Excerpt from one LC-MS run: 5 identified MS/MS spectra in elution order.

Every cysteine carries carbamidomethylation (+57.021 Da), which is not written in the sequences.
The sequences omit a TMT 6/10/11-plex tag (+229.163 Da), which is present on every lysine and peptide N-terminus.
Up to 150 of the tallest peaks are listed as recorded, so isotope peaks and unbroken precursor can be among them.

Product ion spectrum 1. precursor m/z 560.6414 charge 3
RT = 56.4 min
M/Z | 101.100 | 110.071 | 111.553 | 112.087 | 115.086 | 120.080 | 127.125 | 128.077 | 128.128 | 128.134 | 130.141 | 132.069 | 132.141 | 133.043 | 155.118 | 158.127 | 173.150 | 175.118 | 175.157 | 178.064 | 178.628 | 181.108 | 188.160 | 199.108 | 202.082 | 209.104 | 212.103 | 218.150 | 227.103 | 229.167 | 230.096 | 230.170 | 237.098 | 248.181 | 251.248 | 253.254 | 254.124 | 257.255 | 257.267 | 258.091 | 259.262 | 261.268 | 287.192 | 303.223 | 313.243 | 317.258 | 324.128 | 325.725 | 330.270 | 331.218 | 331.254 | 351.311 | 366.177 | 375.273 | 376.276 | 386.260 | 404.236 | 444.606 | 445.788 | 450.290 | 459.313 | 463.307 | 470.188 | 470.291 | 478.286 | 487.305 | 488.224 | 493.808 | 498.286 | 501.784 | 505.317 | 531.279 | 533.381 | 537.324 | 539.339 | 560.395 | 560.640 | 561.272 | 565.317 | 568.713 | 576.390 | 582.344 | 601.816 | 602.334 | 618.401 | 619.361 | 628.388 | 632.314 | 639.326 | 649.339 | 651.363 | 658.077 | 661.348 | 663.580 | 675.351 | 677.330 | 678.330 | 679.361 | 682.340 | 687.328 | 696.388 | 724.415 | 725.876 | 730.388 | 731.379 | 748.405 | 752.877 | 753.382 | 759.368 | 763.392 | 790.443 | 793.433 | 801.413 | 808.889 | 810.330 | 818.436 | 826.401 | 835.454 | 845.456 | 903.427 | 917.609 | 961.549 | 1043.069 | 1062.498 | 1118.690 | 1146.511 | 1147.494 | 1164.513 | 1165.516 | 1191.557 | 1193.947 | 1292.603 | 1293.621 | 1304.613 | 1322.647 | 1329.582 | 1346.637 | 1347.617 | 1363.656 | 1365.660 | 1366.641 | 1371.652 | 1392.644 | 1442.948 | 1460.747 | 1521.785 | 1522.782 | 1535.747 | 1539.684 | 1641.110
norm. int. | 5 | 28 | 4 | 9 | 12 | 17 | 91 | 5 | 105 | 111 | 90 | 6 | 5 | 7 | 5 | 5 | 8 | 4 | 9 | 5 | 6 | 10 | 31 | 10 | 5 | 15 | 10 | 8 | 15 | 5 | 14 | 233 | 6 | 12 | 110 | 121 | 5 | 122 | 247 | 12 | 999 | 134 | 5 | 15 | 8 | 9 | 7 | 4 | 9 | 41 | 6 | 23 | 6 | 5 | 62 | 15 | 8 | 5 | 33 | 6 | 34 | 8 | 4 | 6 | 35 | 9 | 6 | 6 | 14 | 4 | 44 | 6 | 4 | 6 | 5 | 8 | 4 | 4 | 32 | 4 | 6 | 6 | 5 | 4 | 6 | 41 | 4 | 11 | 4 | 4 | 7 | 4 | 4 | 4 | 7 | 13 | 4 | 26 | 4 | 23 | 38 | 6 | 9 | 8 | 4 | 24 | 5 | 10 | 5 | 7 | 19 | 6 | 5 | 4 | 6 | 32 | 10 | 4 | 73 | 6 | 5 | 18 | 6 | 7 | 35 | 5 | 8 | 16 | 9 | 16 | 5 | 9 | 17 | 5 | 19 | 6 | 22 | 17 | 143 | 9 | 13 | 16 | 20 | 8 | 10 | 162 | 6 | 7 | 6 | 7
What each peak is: y(1) = 376.276; y(2) = 505.317; y(3) = 619.361; y(4) = 748.405; y(5) = 845.456; y(8)++ = 601.816; y(9)++ = 675.351; b(1) = 331.218; b(2) = 478.286; b(3) = 565.317; b(4) = 679.361; b(5) = 835.454; b(7)++ = 531.279; y(2)-H2O = 487.305; y(3)-NH3 = 602.334; y(4)-H2O = 730.388; y(4)-NH3 = 731.379; b(4)-H2O = 661.348; b(5)-NH3 = 818.436; a(1) = 303.223; a(2) = 450.290; a(3) = 537.324; a(4) = 651.363; precursor+++ = 560.640; R-NH3 immonium = 112.087; F immonium = 120.080; intact tag = 230.170; reporter = 127.125; reporter = 128.128; reporter = 128.134; reporter = 130.141
Peptide: TFSNRPENEK (confidence 90%)
Mods: only the fixed ones | Elemental formula: C67[13C]8H120N18[15N]2O23

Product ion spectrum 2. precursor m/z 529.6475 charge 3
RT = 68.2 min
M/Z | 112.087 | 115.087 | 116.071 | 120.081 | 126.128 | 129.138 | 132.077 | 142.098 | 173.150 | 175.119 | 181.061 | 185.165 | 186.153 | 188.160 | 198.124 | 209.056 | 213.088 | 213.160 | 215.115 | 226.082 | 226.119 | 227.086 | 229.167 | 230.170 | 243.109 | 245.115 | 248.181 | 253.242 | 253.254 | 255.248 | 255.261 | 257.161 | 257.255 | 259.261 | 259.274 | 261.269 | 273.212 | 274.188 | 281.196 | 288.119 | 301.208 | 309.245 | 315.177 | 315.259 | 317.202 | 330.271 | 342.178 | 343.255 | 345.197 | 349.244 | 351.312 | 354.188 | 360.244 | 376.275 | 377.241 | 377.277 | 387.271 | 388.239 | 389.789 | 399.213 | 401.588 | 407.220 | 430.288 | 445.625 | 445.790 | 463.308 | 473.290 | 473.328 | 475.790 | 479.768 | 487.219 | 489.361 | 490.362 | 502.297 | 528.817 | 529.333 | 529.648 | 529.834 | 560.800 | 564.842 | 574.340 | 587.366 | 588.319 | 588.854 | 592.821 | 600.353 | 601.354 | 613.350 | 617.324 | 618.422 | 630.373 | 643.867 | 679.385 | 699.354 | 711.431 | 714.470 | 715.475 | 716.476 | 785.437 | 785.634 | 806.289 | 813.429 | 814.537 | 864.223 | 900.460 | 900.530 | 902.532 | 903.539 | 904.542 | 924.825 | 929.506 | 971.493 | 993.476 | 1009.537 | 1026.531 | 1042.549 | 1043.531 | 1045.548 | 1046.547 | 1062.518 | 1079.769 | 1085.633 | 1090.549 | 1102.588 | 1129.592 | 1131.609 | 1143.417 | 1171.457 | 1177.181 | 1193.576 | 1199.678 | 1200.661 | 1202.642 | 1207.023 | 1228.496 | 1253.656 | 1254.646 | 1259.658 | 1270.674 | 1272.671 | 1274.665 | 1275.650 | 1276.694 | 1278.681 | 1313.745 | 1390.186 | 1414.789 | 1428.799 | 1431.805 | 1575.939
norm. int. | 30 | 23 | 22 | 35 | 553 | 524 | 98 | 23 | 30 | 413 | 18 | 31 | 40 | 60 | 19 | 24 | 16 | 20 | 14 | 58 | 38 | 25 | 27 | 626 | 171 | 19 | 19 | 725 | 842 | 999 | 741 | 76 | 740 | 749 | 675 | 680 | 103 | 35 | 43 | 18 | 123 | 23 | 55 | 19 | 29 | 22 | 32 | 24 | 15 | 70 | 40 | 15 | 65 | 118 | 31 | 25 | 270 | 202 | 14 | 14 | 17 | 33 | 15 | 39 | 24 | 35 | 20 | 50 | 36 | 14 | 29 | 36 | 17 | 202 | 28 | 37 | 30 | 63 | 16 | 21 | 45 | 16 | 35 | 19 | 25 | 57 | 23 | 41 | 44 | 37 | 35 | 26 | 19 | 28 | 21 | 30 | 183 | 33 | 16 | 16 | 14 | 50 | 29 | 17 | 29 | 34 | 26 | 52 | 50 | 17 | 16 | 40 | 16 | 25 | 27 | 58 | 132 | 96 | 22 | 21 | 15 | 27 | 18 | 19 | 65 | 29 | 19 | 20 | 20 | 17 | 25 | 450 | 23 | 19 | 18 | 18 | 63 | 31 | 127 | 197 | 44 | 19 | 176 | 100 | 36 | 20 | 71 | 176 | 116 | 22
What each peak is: y(1) = 175.119; y(2) = 274.188; y(3) = 387.271; y(4) = 502.297; y(5) = 617.324; y(8)++ = 600.353; y(9)++ = 643.867; b(1) = 301.208; b(2) = 388.239; b(4) = 613.350; b(6) = 1085.633; b(7) = 1200.661; b(8) = 1313.745; y(2)-NH3 = 257.161; a(1) = 273.212; a(2) = 360.244; precursor+++ = 529.648; R-NH3 immonium = 112.087; intact tag = 230.170; reporter = 126.128; reporter = 129.138
Peptide: ASPQKDDLVR (confidence 99%)
Mods: only the fixed ones | Elemental formula: C63[13C]8H121N17[15N]2O21 | Protein match: Vitellogenin (MGAL_10B083961, A0A8B6F3S5)

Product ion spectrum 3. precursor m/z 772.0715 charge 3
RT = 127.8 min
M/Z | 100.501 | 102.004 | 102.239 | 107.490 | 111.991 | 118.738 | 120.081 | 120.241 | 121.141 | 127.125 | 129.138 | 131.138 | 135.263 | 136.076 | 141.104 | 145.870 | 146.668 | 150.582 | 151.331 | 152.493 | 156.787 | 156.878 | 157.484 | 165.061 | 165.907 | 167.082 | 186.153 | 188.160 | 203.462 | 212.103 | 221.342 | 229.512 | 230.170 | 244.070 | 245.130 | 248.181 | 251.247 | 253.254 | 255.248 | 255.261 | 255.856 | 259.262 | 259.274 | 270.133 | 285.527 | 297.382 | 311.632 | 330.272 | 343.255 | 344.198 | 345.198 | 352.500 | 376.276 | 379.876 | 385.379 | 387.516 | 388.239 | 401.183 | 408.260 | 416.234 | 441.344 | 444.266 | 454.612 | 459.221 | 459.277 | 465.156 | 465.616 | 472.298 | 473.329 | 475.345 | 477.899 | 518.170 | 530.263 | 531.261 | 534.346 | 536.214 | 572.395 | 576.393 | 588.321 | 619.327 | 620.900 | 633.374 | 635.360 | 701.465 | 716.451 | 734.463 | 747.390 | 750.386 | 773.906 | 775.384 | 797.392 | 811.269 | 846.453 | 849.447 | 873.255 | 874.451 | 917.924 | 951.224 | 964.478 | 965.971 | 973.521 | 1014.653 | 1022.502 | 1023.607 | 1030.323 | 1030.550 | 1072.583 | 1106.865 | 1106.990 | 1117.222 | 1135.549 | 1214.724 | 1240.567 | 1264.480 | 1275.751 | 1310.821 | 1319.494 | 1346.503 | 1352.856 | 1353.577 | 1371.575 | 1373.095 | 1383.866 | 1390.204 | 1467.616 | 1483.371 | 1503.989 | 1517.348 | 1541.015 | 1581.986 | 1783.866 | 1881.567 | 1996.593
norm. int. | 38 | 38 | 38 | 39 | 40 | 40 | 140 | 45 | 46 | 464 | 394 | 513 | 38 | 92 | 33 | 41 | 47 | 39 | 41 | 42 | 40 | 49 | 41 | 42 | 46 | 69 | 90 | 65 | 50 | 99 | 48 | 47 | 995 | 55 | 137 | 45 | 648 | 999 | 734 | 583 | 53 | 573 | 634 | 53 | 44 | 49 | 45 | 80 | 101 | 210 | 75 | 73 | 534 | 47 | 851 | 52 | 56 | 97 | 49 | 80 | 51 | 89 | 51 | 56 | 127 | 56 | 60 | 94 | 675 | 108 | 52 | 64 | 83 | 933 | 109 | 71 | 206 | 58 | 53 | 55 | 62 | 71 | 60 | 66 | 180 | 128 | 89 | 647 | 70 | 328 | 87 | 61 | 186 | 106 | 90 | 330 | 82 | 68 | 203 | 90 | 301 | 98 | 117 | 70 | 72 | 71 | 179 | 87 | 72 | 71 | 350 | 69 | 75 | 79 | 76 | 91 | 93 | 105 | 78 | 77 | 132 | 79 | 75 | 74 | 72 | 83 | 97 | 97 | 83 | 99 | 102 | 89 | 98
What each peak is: y(1) = 376.276; y(2) = 475.345; y(3) = 576.393; y(5) = 734.463; b(1) = 343.255; b(2) = 472.298; b(3) = 635.360; b(4) = 750.386; b(6) = 964.478; b(8) = 1135.549; y(5)-H2O = 716.451; y(13)-H2O++ = 773.906; F immonium = 120.081; Y immonium = 136.076; intact tag = 230.170; reporter = 127.125; reporter = 129.138; reporter = 131.138
Peptide: IEYDVN[+0.9840]GNPNSFGTTVK (confidence 85%)
Mods: deamidation on N6 | Elemental formula: C97[13C]8H162N22[15N]2O34 | Protein match: Uncharacterized protein (MGAL_10B092382B, A0A8B6HP92)

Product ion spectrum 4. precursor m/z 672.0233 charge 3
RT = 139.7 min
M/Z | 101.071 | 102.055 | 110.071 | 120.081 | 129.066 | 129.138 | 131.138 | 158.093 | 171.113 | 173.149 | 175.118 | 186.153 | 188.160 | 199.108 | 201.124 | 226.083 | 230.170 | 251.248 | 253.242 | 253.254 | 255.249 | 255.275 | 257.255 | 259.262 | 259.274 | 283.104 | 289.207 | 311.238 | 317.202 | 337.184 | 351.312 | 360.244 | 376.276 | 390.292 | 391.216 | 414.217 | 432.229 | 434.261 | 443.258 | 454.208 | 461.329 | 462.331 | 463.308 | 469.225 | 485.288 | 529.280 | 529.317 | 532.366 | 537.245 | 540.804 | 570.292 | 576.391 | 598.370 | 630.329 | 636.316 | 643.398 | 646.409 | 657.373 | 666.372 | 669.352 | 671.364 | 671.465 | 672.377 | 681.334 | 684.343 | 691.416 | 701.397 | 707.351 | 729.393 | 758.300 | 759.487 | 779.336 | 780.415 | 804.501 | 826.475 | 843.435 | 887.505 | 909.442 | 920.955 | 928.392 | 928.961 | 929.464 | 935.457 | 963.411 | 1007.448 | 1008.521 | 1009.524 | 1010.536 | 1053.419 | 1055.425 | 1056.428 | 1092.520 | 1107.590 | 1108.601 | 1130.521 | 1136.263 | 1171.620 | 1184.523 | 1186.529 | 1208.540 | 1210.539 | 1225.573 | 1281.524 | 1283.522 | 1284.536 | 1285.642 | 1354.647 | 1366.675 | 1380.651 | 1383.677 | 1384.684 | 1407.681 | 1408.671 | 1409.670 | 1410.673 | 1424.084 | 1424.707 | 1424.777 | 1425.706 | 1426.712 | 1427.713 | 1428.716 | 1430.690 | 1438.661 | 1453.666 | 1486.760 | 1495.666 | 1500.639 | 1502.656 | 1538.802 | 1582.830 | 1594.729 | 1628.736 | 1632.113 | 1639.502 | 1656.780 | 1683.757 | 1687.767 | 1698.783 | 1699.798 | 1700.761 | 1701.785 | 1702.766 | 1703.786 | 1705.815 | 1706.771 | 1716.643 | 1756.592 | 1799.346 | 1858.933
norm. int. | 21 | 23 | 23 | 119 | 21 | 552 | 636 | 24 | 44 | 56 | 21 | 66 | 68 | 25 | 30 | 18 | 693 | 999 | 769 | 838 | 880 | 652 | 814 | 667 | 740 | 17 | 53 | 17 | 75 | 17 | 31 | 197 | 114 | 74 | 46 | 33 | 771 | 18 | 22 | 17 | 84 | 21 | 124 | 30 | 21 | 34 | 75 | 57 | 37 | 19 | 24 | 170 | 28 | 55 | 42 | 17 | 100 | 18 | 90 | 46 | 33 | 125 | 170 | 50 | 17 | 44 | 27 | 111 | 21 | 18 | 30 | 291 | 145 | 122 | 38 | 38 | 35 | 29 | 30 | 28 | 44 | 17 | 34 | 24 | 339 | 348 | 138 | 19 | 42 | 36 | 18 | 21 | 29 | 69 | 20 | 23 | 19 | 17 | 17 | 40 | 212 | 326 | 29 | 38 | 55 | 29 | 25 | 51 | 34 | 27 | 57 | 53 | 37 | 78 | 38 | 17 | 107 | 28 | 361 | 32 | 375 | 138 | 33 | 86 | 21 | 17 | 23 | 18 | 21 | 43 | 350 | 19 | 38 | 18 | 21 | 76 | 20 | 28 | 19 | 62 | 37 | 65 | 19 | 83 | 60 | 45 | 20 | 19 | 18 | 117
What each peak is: y(1) = 376.276; y(2) = 463.308; y(3) = 576.391; y(4) = 691.416; y(5) = 804.501; y(8) = 1171.620; y(12) = 1582.830; b(1) = 317.202; b(2) = 432.229; b(3) = 529.280; b(4) = 630.329; b(5) = 729.393; b(6) = 843.435; b(11) = 1438.661; b(2)-H2O = 414.217; a(1) = 289.207; a(11) = 1410.673; intact tag = 230.170; reporter = 129.138; reporter = 131.138
Peptide: SDPTVNMVDIDLSK + a sodium ion in place of a proton (+21.982 Da) (site open) (confidence 90%)

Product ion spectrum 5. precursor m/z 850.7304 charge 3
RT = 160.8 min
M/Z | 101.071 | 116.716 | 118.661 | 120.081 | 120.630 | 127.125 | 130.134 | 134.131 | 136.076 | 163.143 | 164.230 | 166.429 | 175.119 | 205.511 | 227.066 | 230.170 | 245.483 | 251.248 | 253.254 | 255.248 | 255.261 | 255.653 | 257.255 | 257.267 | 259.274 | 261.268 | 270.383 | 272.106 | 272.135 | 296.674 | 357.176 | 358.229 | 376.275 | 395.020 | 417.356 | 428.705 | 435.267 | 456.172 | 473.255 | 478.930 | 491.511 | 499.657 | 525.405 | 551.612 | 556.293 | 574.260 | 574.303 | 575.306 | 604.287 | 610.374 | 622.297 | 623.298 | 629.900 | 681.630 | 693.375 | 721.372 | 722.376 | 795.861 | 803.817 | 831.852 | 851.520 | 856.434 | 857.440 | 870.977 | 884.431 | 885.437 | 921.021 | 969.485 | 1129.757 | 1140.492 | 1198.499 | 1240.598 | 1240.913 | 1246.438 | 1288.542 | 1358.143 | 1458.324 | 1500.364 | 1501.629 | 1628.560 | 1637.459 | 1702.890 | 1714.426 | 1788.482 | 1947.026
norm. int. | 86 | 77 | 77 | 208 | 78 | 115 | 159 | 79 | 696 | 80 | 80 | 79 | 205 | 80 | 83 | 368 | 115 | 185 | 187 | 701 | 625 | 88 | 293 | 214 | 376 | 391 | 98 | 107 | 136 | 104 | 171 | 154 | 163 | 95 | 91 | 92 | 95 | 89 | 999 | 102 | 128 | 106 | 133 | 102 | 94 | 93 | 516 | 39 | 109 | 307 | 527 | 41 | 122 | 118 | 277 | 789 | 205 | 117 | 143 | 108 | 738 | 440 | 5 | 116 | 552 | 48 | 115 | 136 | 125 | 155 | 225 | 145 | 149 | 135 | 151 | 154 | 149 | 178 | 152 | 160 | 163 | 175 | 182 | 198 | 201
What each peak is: y(1) = 175.119; y(5) = 622.297; b(2) = 358.229; b(3) = 473.255; b(4) = 574.303; b(5) = 721.372; b(6) = 884.431; b(9) = 1240.598; y(2)-NH3 = 272.135; y(5)-H2O = 604.287; b(4)-H2O = 556.293; a(5) = 693.375; a(6) = 856.434; int. LQD = 357.176; Q immonium = 101.071; F immonium = 120.081; Y immonium = 136.076; intact tag = 230.170; reporter = 127.125; reporter = 130.134; b(4) iso1 = 575.306; y(5) iso1 = 623.298; b(5) iso1 = 722.376; a(6) iso1 = 857.440; b(6) iso1 = 885.437
Peptide: AGN[+0.9840]TFYLQDICNSVDTTMNR (confidence 90%)
Mods: deamidation on N3 | Elemental formula: C104[13C]4H169N28[15N]O38S2 | Protein match: VWFD domain-containing protein (MGAL_10B024026, A0A8B6HML0)

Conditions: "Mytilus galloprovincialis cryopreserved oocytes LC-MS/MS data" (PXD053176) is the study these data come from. The sample originates from Mytilus galloprovincialis. Protein extraction, acetone precipitation, TCEP reduction, iodoacetamide alkylation, trypsin digestion, TMT10plex labelling, multiplexing and pre-fractionation into 8 fractions; LC-ESI-MS/MS on an LTQ Orbitrap Elite. Experimental condition: material: oocytes; multiplexed conditions: seawater control, DMSO 1.5 M, ethylene glycol 1.5 M, each cryoprotectant with flash freezing or monitored slow freezing; fraction: 4. Peptides were produced with trypsin as the protease. The mass spectrometer was LTQ Orbitrap Elite.